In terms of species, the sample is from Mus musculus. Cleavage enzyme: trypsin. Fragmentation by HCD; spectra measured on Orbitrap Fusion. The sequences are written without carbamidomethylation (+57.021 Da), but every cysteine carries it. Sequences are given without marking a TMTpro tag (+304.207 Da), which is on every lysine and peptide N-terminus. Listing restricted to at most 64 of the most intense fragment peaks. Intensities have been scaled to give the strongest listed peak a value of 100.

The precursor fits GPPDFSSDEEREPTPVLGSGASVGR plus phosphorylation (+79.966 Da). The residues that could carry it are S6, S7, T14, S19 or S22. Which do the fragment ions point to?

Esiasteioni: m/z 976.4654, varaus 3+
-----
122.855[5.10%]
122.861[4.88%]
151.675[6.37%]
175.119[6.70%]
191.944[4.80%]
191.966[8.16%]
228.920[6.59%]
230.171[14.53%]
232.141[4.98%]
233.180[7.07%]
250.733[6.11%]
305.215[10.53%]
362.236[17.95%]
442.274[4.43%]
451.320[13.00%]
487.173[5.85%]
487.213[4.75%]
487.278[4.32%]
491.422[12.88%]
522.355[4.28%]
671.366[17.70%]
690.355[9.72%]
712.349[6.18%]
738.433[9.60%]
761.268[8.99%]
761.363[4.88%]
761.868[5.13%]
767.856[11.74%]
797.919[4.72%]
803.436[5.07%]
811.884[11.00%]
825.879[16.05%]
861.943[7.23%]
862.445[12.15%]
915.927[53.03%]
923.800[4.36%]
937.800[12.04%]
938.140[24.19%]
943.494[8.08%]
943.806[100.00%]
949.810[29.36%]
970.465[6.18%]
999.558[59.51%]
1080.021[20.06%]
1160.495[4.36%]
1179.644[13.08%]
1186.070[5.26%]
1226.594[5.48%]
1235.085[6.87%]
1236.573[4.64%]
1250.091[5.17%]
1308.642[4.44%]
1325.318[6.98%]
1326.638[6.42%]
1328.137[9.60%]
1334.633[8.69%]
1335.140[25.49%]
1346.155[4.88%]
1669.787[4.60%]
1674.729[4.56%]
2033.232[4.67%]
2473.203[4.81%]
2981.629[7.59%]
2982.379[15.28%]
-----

The modification must be on T14, not on S19, to fit y8 at 690.355, y9 at 803.436 and y11 at 999.558. Localization to T14 is in line with b11(2+) at 761.363, b12(2+) at 825.879 and b9 at 1236.573; localization to S7 is not. Evidence: b11(2+) at 761.363, b12(2+) at 825.879 and b9 at 1236.573. Fits T14. Does not fit S6. Answer: T14 (GPPDFSSDEEREPT[Phospho]PVLGSGASVGR).

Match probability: 99%
Peak labels: 943.806 = prec-H3PO4(3+); 999.558 = y11; 915.927 = b14-H3PO4(2+); 1080.021 = y21-H3PO4(2+); 362.236 = b1; 671.366 = b4; 825.879 = b12(2+); 1179.644 = y13-H3PO4; 862.445 = y17-H3PO4(2+) M+1; 305.215 = whole tag; 690.355 = y8; 1328.137 = b24-H3PO4(2+); 861.943 = y17-H3PO4(2+); 175.119 = y1; 970.465 = prec-H2O(3+); 1186.070 = y23-H3PO4(2+); 1250.091 = b22-H3PO4(2+); 761.868 = b11(2+) M+1; 803.436 = y9; 232.141 = y2; 761.363 = b11(2+); 1236.573 = b9